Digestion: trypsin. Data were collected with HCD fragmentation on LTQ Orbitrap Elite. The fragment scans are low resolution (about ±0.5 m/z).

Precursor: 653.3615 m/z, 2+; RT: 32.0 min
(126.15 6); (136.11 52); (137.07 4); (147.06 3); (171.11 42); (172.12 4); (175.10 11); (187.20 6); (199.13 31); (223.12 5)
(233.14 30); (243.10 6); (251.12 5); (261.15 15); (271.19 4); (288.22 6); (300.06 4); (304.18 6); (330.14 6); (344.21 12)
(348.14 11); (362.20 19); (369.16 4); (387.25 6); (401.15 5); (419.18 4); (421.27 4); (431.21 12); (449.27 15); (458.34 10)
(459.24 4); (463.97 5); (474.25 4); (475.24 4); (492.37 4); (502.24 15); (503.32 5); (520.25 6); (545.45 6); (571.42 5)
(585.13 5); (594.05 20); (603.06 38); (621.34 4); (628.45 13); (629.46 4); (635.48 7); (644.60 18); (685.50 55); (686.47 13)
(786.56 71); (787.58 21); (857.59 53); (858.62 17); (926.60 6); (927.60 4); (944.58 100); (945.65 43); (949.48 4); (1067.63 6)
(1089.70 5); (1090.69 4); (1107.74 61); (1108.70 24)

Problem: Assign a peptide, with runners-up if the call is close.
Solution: TPYSATGGIAVLR (99%)

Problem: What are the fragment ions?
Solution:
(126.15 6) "unassigned"; (136.11 52) "immonium Y"; (137.07 4) "unassigned"; (147.06 3) "unassigned"; (171.11 42) "a2"; (172.12 4) "unassigned"; (175.10 11) "y1"; (187.20 6) "unassigned"; (199.13 31) "b2"; (223.12 5) "unassigned"
(233.14 30) "unassigned"; (243.10 6) "unassigned"; (251.12 5) "unassigned"; (261.15 15) "unassigned"; (271.19 4) "y2-NH3"; (288.22 6) "y2"; (300.06 4) "unassigned"; (304.18 6) "unassigned"; (330.14 6) "unassigned"; (344.21 12) "b3-H2O"
(348.14 11) "unassigned"; (362.20 19) "b3"; (369.16 4) "unassigned"; (387.25 6) "y3"; (401.15 5) "unassigned"; (419.18 4) "unassigned"; (421.27 4) "a4"; (431.21 12) "b4-H2O"; (449.27 15) "b4"; (458.34 10) "y4"
(459.24 4) "y4 13C"; (463.97 5) "unassigned"; (474.25 4) "unassigned"; (475.24 4) "unassigned"; (492.37 4) "a5"; (502.24 15) "b5-H2O"; (503.32 5) "b5-H2O 13C"; (520.25 6) "b5"; (545.45 6) "unassigned"; (571.42 5) "y5"
(585.13 5) "unassigned"; (594.05 20) "y12-H2O^2+"; (603.06 38) "y12^2+"; (621.34 4) "b6"; (628.45 13) "y6"; (629.46 4) "y6 13C"; (635.48 7) "unassigned"; (644.60 18) "p-H2O^2+"; (685.50 55) "y7"; (686.47 13) "y7 13C"
(786.56 71) "y8"; (787.58 21) "y8 13C"; (857.59 53) "y9"; (858.62 17) "y9 13C"; (926.60 6) "y10-H2O"; (927.60 4) "unassigned"; (944.58 100) "y10"; (945.65 43) "y10 13C"; (949.48 4) "unassigned"; (1067.63 6) "unassigned"
(1089.70 5) "y11-H2O"; (1090.69 4) "unassigned"; (1107.74 61) "y11"; (1108.70 24) "y11 13C"

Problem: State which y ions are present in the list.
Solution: y1, y2, y3, y4, y5, y6, y7, y8, y9, y10, y11 and y12.

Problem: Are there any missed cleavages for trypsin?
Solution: No missed sites.